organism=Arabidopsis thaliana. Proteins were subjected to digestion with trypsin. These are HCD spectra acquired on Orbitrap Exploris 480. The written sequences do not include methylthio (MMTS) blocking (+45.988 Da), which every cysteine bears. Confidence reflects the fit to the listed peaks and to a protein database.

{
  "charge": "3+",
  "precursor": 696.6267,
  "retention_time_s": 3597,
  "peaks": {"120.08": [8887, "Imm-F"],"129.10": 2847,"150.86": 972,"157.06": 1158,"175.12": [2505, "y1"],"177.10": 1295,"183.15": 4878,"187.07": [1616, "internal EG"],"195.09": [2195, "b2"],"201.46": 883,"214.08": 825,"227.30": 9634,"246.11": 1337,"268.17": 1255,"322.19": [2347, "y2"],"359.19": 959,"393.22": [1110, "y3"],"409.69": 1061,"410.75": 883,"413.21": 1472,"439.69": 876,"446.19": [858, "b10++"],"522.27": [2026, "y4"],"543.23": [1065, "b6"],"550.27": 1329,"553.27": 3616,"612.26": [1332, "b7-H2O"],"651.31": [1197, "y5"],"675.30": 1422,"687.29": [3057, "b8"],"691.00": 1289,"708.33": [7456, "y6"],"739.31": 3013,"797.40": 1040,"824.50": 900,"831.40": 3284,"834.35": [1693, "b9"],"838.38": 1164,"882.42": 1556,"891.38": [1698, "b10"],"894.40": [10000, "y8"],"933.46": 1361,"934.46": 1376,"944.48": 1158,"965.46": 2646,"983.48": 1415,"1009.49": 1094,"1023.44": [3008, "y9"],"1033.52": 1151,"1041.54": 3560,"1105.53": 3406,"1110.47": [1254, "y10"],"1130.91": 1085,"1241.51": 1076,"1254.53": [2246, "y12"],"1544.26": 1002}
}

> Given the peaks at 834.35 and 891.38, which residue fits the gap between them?
Difference 57.03, in line with glycine (G) (residue mass 57.02).

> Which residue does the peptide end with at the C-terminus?
Arginine [R].

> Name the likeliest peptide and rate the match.
GHGFSGSGFGSSEGEGEEAFR 0.99

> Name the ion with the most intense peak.
m/z 894.40 is identified as y8, representing the last 8 residues (GEGEEAFR), charge 1+.

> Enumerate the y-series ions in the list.
y1, y2, y3, y4, y5, y6, y8, y9, y10 and y12.

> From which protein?
(thale cress) hypothetical protein (AT9943_LOCUS21737, A0A7G2FLE1), residues 497 to 517 (not unique: other genes encoding it, 3).